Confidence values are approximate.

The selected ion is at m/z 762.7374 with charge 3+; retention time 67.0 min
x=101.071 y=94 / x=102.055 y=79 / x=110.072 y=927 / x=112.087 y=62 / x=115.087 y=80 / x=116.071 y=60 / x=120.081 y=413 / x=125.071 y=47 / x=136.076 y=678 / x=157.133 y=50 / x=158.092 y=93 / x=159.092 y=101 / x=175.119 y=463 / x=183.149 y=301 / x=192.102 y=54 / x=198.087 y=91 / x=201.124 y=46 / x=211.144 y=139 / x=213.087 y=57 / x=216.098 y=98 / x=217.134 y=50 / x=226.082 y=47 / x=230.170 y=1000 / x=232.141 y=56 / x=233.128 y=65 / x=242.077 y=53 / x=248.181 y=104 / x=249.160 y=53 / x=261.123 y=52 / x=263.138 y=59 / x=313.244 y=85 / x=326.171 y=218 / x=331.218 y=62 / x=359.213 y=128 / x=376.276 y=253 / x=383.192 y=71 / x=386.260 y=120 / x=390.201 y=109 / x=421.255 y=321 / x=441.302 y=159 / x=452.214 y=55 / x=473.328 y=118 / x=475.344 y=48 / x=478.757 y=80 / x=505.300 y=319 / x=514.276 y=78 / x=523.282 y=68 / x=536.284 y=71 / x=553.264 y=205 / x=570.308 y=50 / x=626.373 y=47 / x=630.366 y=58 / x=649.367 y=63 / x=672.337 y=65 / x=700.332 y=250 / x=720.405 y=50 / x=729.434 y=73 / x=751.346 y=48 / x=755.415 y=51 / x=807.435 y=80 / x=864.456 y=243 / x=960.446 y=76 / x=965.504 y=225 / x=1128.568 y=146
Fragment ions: 175.119 [y(1) +R]; 421.255 [y(3) +FV]; 536.284 [y(4) +D]; 649.367 [y(5) +L]; 720.405 [y(6) +A]; 807.435 [y(7) +S]; 864.456 [y(8) +G]; 965.504 [y(9) +T]; 1128.568 [y(10) +Y]; 505.300 [b(2) +M(+15.99)K(+229.16)]; 523.282 [b(8)(2+)]; 158.092 [y(1)-NH3]; 441.302 [b(2)-CH4SO]; 478.757 [b(7)-H2O(2+)]; 514.276 [b(8)-H2O(2+)]; 198.087 [int GSA-H2O]; 216.098 [int GSA]; 326.171 [int PLD]; 383.192 [int PLDG]; 112.087 [imm. R-NH3]; 120.081 [imm. F]; 136.076 [imm. Y]; 230.170 [intact tag]
Putative peptide: M(+15.99)K(+229.16)PLDGSALYTGSALDFVR
Probability: 98%
Calculated mass: 2285.1929 Da | Precursor error: -1.1 ppm | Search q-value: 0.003 | Neutral mass: 2285.190 Da | Order not shown by the fragments: M1-K2, P3-A8, F17-V18

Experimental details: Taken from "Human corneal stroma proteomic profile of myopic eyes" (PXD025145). Material from Homo sapiens was analysed. Recorded for this sample: run type: fraction series; material: corneal stroma tissue (surgical lenticule); clinical group: myopia; tmt channels: low myopia (3 pools) and high myopia (3 pools); fraction: fraction 8. Digestion: trypsin. Which instrument and fragmentation? Q Exactive and HCD.